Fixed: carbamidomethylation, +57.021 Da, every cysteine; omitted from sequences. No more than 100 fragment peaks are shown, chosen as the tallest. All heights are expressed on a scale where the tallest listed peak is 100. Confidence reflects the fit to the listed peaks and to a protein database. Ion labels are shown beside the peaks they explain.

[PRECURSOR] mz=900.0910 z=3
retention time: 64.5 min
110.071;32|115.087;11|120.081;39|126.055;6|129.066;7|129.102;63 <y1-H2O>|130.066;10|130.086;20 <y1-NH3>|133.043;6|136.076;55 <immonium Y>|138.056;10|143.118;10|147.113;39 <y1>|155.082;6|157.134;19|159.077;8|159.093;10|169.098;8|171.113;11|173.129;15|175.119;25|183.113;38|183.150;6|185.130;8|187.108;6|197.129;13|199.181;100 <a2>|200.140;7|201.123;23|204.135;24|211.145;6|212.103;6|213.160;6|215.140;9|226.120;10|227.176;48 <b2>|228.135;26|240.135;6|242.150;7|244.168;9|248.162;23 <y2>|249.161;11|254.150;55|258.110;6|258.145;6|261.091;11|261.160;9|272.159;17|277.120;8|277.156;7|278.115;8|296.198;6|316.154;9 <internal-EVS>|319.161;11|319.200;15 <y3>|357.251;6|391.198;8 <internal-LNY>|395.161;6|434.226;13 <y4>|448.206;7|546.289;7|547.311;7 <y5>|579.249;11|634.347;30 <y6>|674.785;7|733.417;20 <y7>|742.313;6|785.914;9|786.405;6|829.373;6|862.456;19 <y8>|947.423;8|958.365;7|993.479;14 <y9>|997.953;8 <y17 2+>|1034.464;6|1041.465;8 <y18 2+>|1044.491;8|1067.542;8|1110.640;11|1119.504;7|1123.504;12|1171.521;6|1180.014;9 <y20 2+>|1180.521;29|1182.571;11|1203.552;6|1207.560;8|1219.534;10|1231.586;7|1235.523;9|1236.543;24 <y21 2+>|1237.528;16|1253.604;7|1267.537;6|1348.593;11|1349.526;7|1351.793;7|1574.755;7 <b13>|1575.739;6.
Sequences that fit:
- LILNYSPRDEEDEMMEVSLDATK | 0.99
Mods: none
Formula: C114H184N28O43S2
Theoretical neutral mass: 2697.2513 Da
Share of listed intensity explained: 38%
Bond coverage: 14 of 22
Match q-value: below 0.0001
Protein match: Tenascin-R (TNR, G1TEG5)
Observed mass: 2697.251 Da

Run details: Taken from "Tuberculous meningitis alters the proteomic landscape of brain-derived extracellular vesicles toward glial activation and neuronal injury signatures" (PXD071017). Sample source (organism): Oryctolagus cuniculus. Sample conditions: material: brain-derived extracellular vesicles. Digestion of the proteins employed trypsin. Instrument | Orbitrap Exploris 240.